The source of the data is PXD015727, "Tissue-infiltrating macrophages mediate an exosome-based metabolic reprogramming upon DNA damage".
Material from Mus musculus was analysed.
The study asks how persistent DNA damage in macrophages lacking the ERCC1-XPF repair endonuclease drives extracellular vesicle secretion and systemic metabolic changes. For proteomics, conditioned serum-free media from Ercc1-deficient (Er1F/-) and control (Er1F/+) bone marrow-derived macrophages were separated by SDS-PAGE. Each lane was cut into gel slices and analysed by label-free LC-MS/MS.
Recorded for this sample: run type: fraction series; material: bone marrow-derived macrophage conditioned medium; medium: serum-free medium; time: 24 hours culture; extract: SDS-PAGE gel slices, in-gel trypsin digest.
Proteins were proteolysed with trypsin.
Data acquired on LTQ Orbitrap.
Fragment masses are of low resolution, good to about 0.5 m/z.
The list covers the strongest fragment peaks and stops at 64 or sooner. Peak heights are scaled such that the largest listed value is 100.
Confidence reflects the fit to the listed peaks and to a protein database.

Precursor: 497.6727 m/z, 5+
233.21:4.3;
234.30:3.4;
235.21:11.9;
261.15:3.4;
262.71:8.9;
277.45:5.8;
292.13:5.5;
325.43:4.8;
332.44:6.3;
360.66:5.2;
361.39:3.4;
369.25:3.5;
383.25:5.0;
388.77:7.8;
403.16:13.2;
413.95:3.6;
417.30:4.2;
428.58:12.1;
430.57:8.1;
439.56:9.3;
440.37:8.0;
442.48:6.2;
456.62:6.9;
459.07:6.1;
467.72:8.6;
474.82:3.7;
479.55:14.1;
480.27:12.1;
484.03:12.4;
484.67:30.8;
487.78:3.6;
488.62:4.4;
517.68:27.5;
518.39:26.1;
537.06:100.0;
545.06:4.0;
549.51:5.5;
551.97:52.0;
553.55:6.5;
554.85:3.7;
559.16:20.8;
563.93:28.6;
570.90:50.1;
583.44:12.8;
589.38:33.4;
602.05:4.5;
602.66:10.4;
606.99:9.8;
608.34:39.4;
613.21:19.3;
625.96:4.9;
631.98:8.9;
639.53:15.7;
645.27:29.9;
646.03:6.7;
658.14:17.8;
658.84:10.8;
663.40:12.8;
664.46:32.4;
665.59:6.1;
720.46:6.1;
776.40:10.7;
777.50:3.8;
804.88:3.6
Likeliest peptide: PHPYPALTPEQKKELSDIAH[Carbamidomethyl]R [uncertain]; or [Carbamidomethyl]-PHPYPALTPEQKKELSDIAHR [outside chance]; or PH[Carbamidomethyl]PYPALTPEQKKELSDIAHR [outside chance]
The doubt is over which residue is modified.
Assignments under the best match: {"235.21": "b2", "369.25": "y2", "439.56": "b8^2+", "537.06": "y13^3+", "608.34": "y15^3+", "631.98": "y16^3+", "663.40": "b6", "664.46": "y17^3+", "776.40": "b7", "777.50": "b7 isotope"}